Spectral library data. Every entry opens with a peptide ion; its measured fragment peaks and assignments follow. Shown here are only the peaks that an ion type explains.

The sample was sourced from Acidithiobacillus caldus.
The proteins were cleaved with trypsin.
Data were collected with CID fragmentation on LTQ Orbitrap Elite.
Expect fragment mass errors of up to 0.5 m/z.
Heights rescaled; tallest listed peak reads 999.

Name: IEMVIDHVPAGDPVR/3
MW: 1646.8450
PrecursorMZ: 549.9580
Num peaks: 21
215.06 51 a2
243.10 103 b2
356.18 223 y7^2 or b3-18
371.23 49 y3
374.14 27 b3
455.27 99 b4-18
473.23 36 b4
474.28 15 b4 iso1
532.03 95 y10^2
588.31 135 y11^2
614.35 57 y6
615.39 19 y6 iso1
638.08 165 y12^2
639.46 41 b12^2
703.57 999 y13^2
711.39 213 y7
712.36 82 y7 iso1
768.14 115 y14^2
838.39 53 b7
937.49 82 b8
938.47 28 b8 iso1
Posterior probability: 0.99

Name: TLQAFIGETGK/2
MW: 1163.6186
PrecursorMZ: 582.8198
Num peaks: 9
214.99 277 b2
343.26 268 b3
475.74 929 y9^2
491.21 845 y5
604.45 368 y6
674.29 276 b6
751.45 583 y7
822.41 840 y8
950.44 999 y9
Posterior probability: 0.99

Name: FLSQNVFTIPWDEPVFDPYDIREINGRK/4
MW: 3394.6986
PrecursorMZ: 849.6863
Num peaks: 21
493.27 23 y8^2
607.16 90 y15^3
672.33 23 b6-17
681.05 106 y11^2
689.35 38 b6
690.34 16 b6 iso1
782.99 999 y19^3
820.73 63 y20^3
903.38 126 y22^3
910.19 277 y15^2
919.42 37 b8-18
920.46 16 b8-18 iso1
937.46 25 b8
938.57 13 b8 iso1
974.64 59 y16^2
1032.46 184 b9-18 or y17^2
1046.22 158 y26^3
1050.56 110 b9
1051.52 59 b9 iso1
1125.40 40 y18^2
1173.96 320 y19^2
Posterior probability: 0.99

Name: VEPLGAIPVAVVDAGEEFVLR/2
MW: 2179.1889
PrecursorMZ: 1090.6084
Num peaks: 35
534.31 16 y4
567.30 98 b6
568.27 21 b6 iso1
652.47 59 a7
662.38 31 b7-18
680.39 353 b7
681.39 115 b7 iso1
849.46 58 y7
850.39 28 y7 iso1
876.50 37 b9
920.49 66 y8
921.51 23 y8 iso1
947.51 45 b10
948.54 20 b10 iso1
976.92 620 y19^2
1035.49 74 y9
1036.52 33 y9 iso1
1046.64 56 b11
1047.59 24 b11 iso1
1134.55 94 y10
1135.58 64 y10 iso1
1145.72 24 b12
1233.67 73 y11
1234.63 50 y11 iso1
1260.78 17 b13
1304.68 97 y12
1305.68 56 y12 iso1
1331.78 20 b14
1332.79 18 b14 iso1
1500.83 999 y14
1501.82 724 y14 iso1
1613.88 78 y15
1614.92 66 y15 iso1
1741.91 26 y17
1742.93 32 y17 iso1
Posterior probability: 0.99

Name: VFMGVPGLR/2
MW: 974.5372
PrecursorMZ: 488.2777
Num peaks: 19
219.10 243 a2
247.13 333 b2
288.30 34 y2
365.20 170 y7^2
378.17 91 b3
435.18 72 b4
436.18 11 b4 iso1
438.76 66 y8^2
442.29 665 y4
443.14 46 y4 iso1
479.18 101 p-18^2
506.27 80 a5
534.23 543 b5
535.21 28 b5 iso1
541.33 70 y5
598.35 431 y6
599.27 34 y6 iso1
729.43 999 y7
730.50 70 y7 iso1
Posterior probability: 0.99